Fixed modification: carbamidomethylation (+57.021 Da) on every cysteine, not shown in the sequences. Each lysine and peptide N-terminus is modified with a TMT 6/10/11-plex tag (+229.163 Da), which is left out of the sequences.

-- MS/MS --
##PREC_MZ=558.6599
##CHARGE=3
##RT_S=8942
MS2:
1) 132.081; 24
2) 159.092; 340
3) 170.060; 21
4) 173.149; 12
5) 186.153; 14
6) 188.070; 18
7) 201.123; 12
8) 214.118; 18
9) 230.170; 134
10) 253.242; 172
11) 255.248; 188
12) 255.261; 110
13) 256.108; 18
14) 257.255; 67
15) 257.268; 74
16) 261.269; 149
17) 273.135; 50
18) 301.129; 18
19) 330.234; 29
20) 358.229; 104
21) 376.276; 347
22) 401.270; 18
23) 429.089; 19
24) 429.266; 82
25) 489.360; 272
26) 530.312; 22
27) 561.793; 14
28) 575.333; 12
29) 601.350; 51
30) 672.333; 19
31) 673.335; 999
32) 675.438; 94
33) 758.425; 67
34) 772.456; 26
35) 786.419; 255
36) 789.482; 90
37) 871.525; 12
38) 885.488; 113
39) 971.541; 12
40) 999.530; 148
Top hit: QAEDIVNWLK 99%
Calculated mass: 1672.9554 Da
Protein match: Protein disulfide-isomerase (A0A3Q2CL87)
Organism: Cyprinodon variegatus
Residues the ladder does not order: E3-D4
Peak labels: 376.276 y_1, 489.360 y_2, 675.438 y_3, 789.482 y_4, 358.229 b_1, 429.266 b_2, 673.335 b_4, 786.419 b_5, 885.488 b_6, 999.530 b_7, 772.456 y_4-NH3, 871.525 y_5-NH3, 330.234 a_1, 401.270 a_2, 530.312 a_3, 758.425 a_5, 971.541 a_7, 214.118 int(VN), 273.135 int(NW-CO), 301.129 int(NW), 159.092 immonium W, 230.170 intact tag

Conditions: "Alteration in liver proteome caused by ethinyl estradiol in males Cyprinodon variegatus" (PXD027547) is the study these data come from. The material is from Cyprinodon variegatus. Sample details: run type: fraction series; material: liver; sex: male; TMT mix: 5 ethinyl estradiol 100 ng/L pools and 5 solvent control (DMSO) pools; time: 7 days exposure. Protein cleavage by trypsin. Measured on LTQ Orbitrap Elite.